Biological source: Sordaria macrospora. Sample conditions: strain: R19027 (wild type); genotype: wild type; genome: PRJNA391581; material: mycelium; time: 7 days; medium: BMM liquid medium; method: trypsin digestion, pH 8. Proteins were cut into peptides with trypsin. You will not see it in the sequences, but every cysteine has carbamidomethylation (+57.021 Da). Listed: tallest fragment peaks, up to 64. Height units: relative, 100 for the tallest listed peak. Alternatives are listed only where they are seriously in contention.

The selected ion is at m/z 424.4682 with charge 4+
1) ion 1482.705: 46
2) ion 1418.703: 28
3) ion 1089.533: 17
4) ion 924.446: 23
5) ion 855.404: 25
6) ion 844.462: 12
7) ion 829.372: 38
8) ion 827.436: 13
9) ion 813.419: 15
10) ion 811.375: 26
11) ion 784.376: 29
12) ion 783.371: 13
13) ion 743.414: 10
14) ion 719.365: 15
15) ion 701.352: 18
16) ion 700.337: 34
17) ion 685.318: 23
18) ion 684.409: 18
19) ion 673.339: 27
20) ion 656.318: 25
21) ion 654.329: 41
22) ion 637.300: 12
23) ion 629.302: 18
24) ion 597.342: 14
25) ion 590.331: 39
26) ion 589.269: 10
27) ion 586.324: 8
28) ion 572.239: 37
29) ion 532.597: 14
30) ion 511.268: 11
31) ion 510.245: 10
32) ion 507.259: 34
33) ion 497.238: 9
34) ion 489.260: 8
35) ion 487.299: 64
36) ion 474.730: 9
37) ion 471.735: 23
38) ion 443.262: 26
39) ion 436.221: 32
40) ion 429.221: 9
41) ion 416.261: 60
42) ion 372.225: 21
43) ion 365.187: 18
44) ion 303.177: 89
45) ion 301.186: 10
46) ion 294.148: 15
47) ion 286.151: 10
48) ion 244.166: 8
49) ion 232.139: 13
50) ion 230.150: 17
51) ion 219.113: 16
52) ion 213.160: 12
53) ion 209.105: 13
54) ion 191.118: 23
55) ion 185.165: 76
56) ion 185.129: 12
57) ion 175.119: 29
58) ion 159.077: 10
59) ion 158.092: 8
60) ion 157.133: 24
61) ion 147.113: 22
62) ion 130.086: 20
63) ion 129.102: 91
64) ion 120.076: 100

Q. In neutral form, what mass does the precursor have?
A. 1693.844 Da; that is (m/z − 1.00728) times 4.

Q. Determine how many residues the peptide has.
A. Residue count: 15.

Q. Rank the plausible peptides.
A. VLADRNDKEFAAAM(+15.99)K
Certainty: 0.99

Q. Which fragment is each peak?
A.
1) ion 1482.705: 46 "y13"
2) ion 1418.703: 28 "y13-CH4SO"
3) ion 1089.533: 17 "?"
4) ion 924.446: 23 "?"
5) ion 855.404: 25 "?"
6) ion 844.462: 12 "?"
7) ion 829.372: 38 "?"
8) ion 827.436: 13 "?"
9) ion 813.419: 15 "?"
10) ion 811.375: 26 "?"
11) ion 784.376: 29 "?"
12) ion 783.371: 13 "y7"
13) ion 743.414: 10 "?"
14) ion 719.365: 15 "?"
15) ion 701.352: 18 "b13++"
16) ion 700.337: 34 "?"
17) ion 685.318: 23 "?"
18) ion 684.409: 18 "?"
19) ion 673.339: 27 "?"
20) ion 656.318: 25 "?"
21) ion 654.329: 41 "y6"
22) ion 637.300: 12 "y6-NH3"
23) ion 629.302: 18 "?"
24) ion 597.342: 14 "?"
25) ion 590.331: 39 "y6-CH4SO"
26) ion 589.269: 10 "?"
27) ion 586.324: 8 "?"
28) ion 572.239: 37 "?"
29) ion 532.597: 14 "y14+++"
30) ion 511.268: 11 "?"
31) ion 510.245: 10 "?"
32) ion 507.259: 34 "y5"
33) ion 497.238: 9 "?"
34) ion 489.260: 8 "?"
35) ion 487.299: 64 "?"
36) ion 474.730: 9 "?"
37) ion 471.735: 23 "?"
38) ion 443.262: 26 "y5-CH4SO"
39) ion 436.221: 32 "y4"
40) ion 429.221: 9 "?"
41) ion 416.261: 60 "?"
42) ion 372.225: 21 "y4-CH4SO"
43) ion 365.187: 18 "y3"
44) ion 303.177: 89 "?"
45) ion 301.186: 10 "y3-CH4SO"
46) ion 294.148: 15 "y2"
47) ion 286.151: 10 "?"
48) ion 244.166: 8 "?"
49) ion 232.139: 13 "?"
50) ion 230.150: 17 "y2-CH4SO"
51) ion 219.113: 16 "?"
52) ion 213.160: 12 "b2"
53) ion 209.105: 13 "?"
54) ion 191.118: 23 "?"
55) ion 185.165: 76 "a2"
56) ion 185.129: 12 "?"
57) ion 175.119: 29 "?"
58) ion 159.077: 10 "?"
59) ion 158.092: 8 "?"
60) ion 157.133: 24 "?"
61) ion 147.113: 22 "y1"
62) ion 130.086: 20 "y1-NH3"
63) ion 129.102: 91 "y1-H2O"
64) ion 120.076: 100 "?"
Apparently also in the isolation window: FAAHTGAQAIAGR [z=3] - y1 175.119, b2 219.113, y2 232.139, y3 303.177, y4 416.261, y5 487.299, b7 656.318, y8 743.414, b8 784.376, y9 844.462